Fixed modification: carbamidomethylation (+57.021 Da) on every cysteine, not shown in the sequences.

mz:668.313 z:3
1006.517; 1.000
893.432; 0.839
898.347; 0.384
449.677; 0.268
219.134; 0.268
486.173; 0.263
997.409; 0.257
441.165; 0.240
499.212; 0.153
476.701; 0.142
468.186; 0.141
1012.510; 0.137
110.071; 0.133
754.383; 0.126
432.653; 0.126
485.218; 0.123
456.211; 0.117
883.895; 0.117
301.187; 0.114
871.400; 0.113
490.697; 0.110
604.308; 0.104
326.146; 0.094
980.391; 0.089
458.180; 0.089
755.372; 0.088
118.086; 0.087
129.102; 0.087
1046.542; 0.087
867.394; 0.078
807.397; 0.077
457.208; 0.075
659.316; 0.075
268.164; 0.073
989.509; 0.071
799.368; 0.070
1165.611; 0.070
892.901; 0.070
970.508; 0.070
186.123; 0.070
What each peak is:
y1 118.086
y2 219.134
y8 893.432
y9 1006.517
b3 326.146
b4 486.173
b8 898.347
b8^2 449.677
b9 997.409
b9^2 499.212
b16^2 892.901
b8-17^2 441.165
b9-17 980.391
b9-17^2 490.697
b16-18^2 883.895
a4 458.180
immonium H 110.071
Putative peptide: STHCPSNNVISERNSTTV (0.90)
Modifications: only the fixed ones | Theoretical neutral mass: 2001.9174 Da | Share of listed intensity explained: 67% | Residues the ladder does not order: S1-H3, P5-N8, S11-T16

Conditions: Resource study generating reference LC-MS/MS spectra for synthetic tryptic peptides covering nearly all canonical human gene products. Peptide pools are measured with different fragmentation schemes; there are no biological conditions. Sample details: run type: standard. MS/MS fragmentation: HCD. Source: synthetic peptides.